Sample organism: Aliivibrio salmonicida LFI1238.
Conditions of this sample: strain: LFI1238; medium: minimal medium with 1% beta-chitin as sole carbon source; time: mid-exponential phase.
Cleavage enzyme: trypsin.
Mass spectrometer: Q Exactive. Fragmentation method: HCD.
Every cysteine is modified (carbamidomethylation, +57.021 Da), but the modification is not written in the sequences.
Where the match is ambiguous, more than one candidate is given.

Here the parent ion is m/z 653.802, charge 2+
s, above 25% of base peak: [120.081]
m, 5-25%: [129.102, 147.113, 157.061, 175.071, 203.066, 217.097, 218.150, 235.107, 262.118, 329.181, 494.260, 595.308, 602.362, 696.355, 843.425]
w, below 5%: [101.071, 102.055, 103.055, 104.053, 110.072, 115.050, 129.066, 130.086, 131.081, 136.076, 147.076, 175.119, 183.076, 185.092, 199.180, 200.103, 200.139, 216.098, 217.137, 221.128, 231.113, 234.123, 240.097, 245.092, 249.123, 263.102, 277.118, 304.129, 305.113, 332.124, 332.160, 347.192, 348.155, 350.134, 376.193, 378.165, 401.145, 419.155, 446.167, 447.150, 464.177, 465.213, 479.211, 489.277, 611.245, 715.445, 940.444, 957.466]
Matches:
1. SDFNFTTFEAK	99%
Elemental formula: C60H83N13O20; Theoretical neutral mass: 1305.5877 Da; Matched intensity: 76%; Cleavages seen: 9 of 10; Observed mass: 1305.589 Da
Explained peaks: y1 147.113 | y2 218.150 | y3 347.192 | y4 494.260 | y5 595.308 | y6 696.355 | y7 843.425 | y8 957.466 | b2 203.066 | b3 350.134 | b4 464.177 | b5 611.245 | y1-H2O 129.102 | y1-NH3 130.086 | y2-H2O 200.139 | y3-H2O 329.181 | y8-NH3 940.444 | b3-H2O 332.124 | b4-H2O 446.167 | b4-NH3 447.150 | a2 175.071 | FT-CO internal 221.128 | FT-H2O internal 231.113 | FN-CO internal 234.123 | DF-CO internal 235.107 | FT internal 249.123 | FN internal 262.118 | DF internal 263.102 | FE internal 277.118 | FEA internal 348.155 | TFE internal 378.165 | TTFE internal 479.211 | Imm-E 102.055 | Imm-F 120.081